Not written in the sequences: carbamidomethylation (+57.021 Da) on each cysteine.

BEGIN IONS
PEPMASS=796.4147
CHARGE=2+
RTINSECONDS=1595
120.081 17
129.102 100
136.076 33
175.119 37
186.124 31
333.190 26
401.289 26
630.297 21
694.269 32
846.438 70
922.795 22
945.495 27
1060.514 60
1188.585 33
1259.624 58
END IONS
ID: GKFAQDVSQDDLIR
Confidence in the match: very strong
Elemental formula: C68H110N20O24
Monoisotopic mass: 1590.8002 Da
Precursor error: +9.2 ppm
Intensity explained: 69%
Bond coverage: 8 of 13
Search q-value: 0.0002
From protein: Vacuolar-sorting protein SNF8 (Snf8, Q9CZ28)
Species: Mus musculus
Order not fixed by the main ion series: G1-K2, S8-D11
Interpreted peaks: 120.081 [imm. F]; 175.119 [y1]; 186.124 [b2]; 333.190 [b3]; 401.289 [y3]; 630.297 [b6-NH3]; 846.438 [y7]; 945.495 [y8]; 1060.514 [y9]; 1188.585 [y10]; 1259.624 [y11]

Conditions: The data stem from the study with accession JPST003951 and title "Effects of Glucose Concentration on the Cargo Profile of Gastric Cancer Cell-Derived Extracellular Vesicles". The material is from Mus musculus. Proteolysis: trypsin. For these measurements the instrument was Q Exactive.